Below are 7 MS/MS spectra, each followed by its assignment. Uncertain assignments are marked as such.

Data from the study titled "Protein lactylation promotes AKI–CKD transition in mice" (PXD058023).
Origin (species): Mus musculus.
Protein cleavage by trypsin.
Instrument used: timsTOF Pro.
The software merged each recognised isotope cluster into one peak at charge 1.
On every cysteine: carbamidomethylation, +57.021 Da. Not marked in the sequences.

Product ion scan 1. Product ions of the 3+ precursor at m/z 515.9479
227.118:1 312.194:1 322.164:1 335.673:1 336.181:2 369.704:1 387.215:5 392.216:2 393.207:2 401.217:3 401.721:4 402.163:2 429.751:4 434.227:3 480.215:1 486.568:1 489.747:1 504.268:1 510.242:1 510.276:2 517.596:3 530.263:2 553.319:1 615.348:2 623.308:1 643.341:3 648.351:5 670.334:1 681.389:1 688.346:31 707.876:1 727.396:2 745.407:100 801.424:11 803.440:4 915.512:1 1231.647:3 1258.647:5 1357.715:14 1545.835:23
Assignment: WKPFEIPK[+86.0368]ASEK, tentative
Assignments: y4 at 434.23, y5 +K[+86.0368] at 648.35, y6 +P at 745.41, y7++ +I at 429.75, y10 +PFE at 1231.65, b5 at 688.35, b6 +I at 801.42, b6++ at 401.22, y6-H2O at 727.40, b5-H2O at 670.33, b5-H2O++ at 335.67, b6-H2O++ at 392.22, parent-NH3+++ at 510.28, parent at 1545.84

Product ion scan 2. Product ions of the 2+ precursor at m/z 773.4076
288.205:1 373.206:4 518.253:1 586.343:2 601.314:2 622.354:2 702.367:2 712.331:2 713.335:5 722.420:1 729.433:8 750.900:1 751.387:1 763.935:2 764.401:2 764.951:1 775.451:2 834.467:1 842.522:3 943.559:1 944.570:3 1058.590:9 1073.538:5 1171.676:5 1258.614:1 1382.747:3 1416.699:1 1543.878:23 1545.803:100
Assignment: YPVIFK[+86.0368]HGDDLR, doubtful
Assignments: y2 +LR at 288.21, y4 +DD at 518.25, y6 +HG at 712.33, y8 +FK[+86.0368] at 1073.54, y11 +PVI at 1382.75, b6 at 834.47, b10 at 1258.61, parent-H2O++ at 764.40, parent at 1545.80

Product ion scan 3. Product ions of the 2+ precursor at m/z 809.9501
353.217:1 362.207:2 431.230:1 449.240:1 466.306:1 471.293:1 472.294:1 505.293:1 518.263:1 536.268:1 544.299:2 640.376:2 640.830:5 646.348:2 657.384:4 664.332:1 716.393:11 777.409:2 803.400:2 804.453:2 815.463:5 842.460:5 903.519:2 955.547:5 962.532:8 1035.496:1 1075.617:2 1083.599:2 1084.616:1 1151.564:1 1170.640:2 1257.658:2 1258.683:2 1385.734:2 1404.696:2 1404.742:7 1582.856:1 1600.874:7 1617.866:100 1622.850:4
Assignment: LTLDTIFVPNTGKK[+72.0211], doubtful; or LTLDTIFVPNTGK[+72.0211]K, doubtful
The doubt is over which residue is modified.
Assignments under the best match: y6 at 716.39, y7 +V at 815.46, y8 +F at 962.53, y9 +I at 1075.62, y11++ +DT at 646.35, b5 at 544.30, b6 +I at 657.38, b7 +F at 804.45, b8 +V at 903.52

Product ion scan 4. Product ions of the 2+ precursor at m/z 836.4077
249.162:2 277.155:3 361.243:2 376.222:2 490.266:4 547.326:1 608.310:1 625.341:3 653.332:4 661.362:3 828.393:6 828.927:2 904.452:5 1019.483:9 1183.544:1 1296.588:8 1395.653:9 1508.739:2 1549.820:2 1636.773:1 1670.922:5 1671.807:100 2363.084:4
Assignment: YLVNYDENNWK[+86.0368]K, fairly confident
Assignments: y2 +K[+86.0368]K at 361.24, y3 +W at 547.33, y4 +N at 661.36, y6 +EN at 904.45, y7 +D at 1019.48, y9 +NY at 1296.59, y10 +V at 1395.65, y11 +L at 1508.74, b2 +YL at 277.16, b3 +V at 376.22, b4 +N at 490.27, b5 +Y at 653.33, a2 at 249.16, parent at 1671.81

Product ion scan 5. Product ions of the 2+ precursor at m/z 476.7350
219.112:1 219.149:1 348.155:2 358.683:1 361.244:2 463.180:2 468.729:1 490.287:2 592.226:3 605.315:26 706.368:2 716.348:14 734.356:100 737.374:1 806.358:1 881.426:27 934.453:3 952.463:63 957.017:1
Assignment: AFEDEK[+86.0368]K, fairly confident
Assignments: y2 +K[+86.0368]K at 361.24, y3 +E at 490.29, y4 +D at 605.32, y5 +E at 734.36, y6 +F at 881.43, b2 +AF at 219.11, b3 +E at 348.16, b4 +D at 463.18, b5 +E at 592.23, b6 +K[+86.0368] at 806.36, y5-H2O at 716.35, parent at 952.46

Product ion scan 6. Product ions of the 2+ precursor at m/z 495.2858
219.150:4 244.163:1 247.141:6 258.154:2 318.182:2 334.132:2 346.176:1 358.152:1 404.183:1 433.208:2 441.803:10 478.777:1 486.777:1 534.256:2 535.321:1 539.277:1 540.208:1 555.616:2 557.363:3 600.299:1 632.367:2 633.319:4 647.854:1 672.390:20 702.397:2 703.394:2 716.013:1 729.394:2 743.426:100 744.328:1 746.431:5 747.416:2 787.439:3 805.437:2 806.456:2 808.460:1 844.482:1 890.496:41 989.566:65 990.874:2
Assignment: VFADK[+72.0211]LPK, leaning
Assignments: y2 +PK at 244.16, y4 +K[+72.0211]L at 557.36, y5 +D at 672.39, y6 +A at 743.43, y7 +F at 890.50, b2 +VF at 247.14, b3 +A at 318.18, b4 +D at 433.21, b5 +K[+72.0211] at 633.32, b6-NH3 at 729.39, a2 at 219.15, parent-NH3++ at 486.78, parent at 989.57, FADK[+72.0211] internal at 534.26

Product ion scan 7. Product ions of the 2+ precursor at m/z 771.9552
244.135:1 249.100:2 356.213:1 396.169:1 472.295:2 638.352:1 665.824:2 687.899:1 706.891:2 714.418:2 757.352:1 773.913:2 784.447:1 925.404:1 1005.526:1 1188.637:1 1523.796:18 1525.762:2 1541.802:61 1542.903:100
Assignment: K[+86.0368]LIEVKFSHLSR, doubtful; or KLIEVK[+86.0368]FSHLSR, doubtful
The doubt is over which residue is modified.
Assignments under the best match: parent at 1542.90